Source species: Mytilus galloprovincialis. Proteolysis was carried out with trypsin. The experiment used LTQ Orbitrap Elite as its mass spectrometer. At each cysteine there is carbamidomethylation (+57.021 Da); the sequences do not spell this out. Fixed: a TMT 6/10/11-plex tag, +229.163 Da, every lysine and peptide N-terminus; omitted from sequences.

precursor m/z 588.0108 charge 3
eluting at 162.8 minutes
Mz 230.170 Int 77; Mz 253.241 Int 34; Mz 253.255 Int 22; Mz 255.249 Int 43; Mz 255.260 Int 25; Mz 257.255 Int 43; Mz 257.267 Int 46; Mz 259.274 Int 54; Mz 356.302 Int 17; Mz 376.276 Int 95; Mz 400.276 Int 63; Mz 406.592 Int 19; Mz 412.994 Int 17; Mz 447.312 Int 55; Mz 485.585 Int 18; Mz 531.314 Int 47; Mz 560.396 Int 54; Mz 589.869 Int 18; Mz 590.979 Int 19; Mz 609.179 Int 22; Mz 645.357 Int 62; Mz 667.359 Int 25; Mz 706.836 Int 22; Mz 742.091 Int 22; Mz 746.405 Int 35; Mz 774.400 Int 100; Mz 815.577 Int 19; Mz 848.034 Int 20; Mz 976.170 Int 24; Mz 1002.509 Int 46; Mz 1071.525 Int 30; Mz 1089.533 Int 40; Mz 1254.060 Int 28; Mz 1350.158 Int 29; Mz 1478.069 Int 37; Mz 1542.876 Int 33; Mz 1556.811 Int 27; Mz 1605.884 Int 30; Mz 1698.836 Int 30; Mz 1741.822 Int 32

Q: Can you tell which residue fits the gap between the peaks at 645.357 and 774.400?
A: The residue matching the gap of 129.043 is glutamate (E), residue mass 129.043.

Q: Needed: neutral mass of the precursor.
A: 1761.011 Da, where the mass equals 3 times (m/z − 1.00728).

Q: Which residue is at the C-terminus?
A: K, lysine.

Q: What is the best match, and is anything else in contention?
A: VAMNELDSILAK, probability 0.99

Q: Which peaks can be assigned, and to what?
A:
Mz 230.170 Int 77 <tag ion>; Mz 253.241 Int 34 <unassigned>; Mz 253.255 Int 22 <unassigned>; Mz 255.249 Int 43 <unassigned>; Mz 255.260 Int 25 <unassigned>; Mz 257.255 Int 43 <unassigned>; Mz 257.267 Int 46 <unassigned>; Mz 259.274 Int 54 <unassigned>; Mz 356.302 Int 17 <unassigned>; Mz 376.276 Int 95 <y1>; Mz 400.276 Int 63 <b2>; Mz 406.592 Int 19 <unassigned>; Mz 412.994 Int 17 <unassigned>; Mz 447.312 Int 55 <y2>; Mz 485.585 Int 18 <unassigned>; Mz 531.314 Int 47 <b3>; Mz 560.396 Int 54 <y3>; Mz 589.869 Int 18 <unassigned>; Mz 590.979 Int 19 <unassigned>; Mz 609.179 Int 22 <unassigned>; Mz 645.357 Int 62 <b4>; Mz 667.359 Int 25 <unassigned>; Mz 706.836 Int 22 <unassigned>; Mz 742.091 Int 22 <unassigned>; Mz 746.405 Int 35 <a5>; Mz 774.400 Int 100 <b5>; Mz 815.577 Int 19 <unassigned>; Mz 848.034 Int 20 <unassigned>; Mz 976.170 Int 24 <unassigned>; Mz 1002.509 Int 46 <b7>; Mz 1071.525 Int 30 <b8-H2O>; Mz 1089.533 Int 40 <b8>; Mz 1254.060 Int 28 <unassigned>; Mz 1350.158 Int 29 <unassigned>; Mz 1478.069 Int 37 <unassigned>; Mz 1542.876 Int 33 <unassigned>; Mz 1556.811 Int 27 <unassigned>; Mz 1605.884 Int 30 <unassigned>; Mz 1698.836 Int 30 <unassigned>; Mz 1741.822 Int 32 <unassigned>

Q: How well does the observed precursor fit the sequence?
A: The m/z should be 588.0110 in theory, so the error is -0.4 ppm.

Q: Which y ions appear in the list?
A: y1, y2 and y3.